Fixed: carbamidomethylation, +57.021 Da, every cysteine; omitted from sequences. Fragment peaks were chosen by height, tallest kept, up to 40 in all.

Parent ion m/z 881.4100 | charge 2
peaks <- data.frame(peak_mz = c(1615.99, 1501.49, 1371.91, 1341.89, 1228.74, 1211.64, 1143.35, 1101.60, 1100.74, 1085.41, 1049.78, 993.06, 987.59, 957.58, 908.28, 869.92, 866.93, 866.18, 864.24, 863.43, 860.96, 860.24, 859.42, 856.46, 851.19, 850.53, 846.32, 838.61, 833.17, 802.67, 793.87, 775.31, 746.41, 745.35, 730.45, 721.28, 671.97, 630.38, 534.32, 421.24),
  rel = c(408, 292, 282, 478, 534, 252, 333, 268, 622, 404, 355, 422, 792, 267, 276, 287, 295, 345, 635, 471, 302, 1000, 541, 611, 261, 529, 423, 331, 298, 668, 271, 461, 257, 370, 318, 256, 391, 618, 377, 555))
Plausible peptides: {"(+43.01)-DYVLQLLEDHCADK": 0.85, "another sequence or form": 0.15}
Molecular formula: C75H116N20O27S
Error: +0.8 ppm
Intensity explained: 40%
Cleavages seen: 9 of 13
Protein's organism: Bacillus subtilis
Observed mass: 1760.805 Da
Order taken from the database: L7-E8, H10-D13
Annotation: 987.59 y8 | 802.67 y13(2+) | 1100.74 y9 | 630.38 y5 | 421.24 b3 | 1228.74 y10 | 1341.89 y11 | 775.31 b6 | 1615.99 b13 | 534.32 b4 | 745.35 y6 | 1101.60 y9+i | 721.28 y12(2+) | 1211.64 y10-NH3

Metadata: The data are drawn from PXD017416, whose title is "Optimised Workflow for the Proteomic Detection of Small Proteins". Source organism: Bacillus subtilis subsp. subtilis str. 168. Protease used: trypsin. Which fragmentation method? CID. Low-resolution MS/MS; allow 0.5 m/z on fragment masses.